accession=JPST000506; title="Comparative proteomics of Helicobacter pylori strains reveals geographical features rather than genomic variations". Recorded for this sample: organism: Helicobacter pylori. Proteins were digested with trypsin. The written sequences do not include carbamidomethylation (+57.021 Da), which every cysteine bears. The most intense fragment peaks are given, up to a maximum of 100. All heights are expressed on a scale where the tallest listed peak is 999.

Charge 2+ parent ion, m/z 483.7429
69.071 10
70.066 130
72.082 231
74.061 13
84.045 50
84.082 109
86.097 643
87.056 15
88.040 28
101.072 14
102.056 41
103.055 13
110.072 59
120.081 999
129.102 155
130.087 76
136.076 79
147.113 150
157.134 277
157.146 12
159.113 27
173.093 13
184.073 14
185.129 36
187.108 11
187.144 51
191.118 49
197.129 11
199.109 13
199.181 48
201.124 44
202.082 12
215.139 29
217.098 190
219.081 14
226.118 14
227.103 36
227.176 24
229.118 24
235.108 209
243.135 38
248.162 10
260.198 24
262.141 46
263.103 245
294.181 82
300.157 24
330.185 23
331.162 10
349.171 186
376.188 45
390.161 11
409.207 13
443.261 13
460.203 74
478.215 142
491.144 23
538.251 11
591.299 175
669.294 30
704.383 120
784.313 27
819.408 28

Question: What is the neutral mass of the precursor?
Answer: Result 965.471 Da; calc: (m/z − 1.00728) × 2.

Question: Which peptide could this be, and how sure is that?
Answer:
1) FDLLESDK (confidence 99%)

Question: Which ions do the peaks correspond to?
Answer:
| m/z | ion |
|---|---|
| 84.05 | E-H2O immonium |
| 84.08 | K-NH3 immonium |
| 86.10 | L/I immonium |
| 88.04 | D immonium |
| 102.06 | E immonium |
| 120.08 | F immonium |
| 129.10 | y1-H2O |
| 130.09 | y1-NH3 |
| 147.11 | y1 |
| 199.18 | LL-CO internal |
| 201.12 | DL-CO internal |
| 215.14 | LE-CO internal |
| 227.18 | LL internal |
| 229.12 | DL internal |
| 235.11 | a2 |
| 243.14 | LE internal |
| 262.14 | y2 |
| 263.10 | b2 |
| 331.16 | y3-H2O |
| 349.17 | y3 |
| 376.19 | b3 |
| 460.20 | y4-H2O |
| 478.22 | y4 |
| 591.30 | y5 |
| 704.38 | y6 |
| 819.41 | y7 |

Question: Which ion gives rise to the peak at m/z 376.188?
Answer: m/z: 376.188 | Ion: b3 | Description: the first 3 residues (FDL), charge 1+

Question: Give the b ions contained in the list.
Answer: b2 and b3.